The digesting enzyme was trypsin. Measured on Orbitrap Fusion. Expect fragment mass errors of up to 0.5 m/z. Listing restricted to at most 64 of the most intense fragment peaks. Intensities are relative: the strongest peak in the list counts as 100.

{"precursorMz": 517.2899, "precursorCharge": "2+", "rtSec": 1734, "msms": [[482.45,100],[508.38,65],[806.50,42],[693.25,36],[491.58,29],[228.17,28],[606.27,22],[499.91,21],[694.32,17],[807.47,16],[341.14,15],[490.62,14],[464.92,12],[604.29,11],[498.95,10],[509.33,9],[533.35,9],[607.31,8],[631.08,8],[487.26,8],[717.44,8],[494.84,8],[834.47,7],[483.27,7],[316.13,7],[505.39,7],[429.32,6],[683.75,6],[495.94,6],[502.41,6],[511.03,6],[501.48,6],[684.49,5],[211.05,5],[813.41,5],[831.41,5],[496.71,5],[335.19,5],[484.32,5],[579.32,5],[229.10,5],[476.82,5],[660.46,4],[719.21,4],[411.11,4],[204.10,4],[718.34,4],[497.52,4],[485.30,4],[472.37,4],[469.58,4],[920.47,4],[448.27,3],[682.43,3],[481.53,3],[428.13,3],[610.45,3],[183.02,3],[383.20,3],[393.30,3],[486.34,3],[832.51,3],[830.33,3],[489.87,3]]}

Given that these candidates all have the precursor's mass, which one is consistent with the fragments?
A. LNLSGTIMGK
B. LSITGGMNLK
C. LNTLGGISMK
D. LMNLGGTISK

A, which is LNLSGTIMGK. For the b and y ions, the match counts are 12 for A, 4 for B, 4 for C and 4 for D.

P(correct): 0.99
Assigned peaks:
204.10,y2
211.05,b2-NH3
228.17,b2
335.19,y3
341.14,b3
411.11,b4-NH3
428.13,b4
448.27,y4
508.38,precursor-H2O++
606.27,y6
607.31,y6 isotope
682.43,b7-NH3
693.25,y7
694.32,y7 isotope
806.50,y8
807.47,y8 isotope
813.41,b8-NH3
830.33,b8
920.47,y9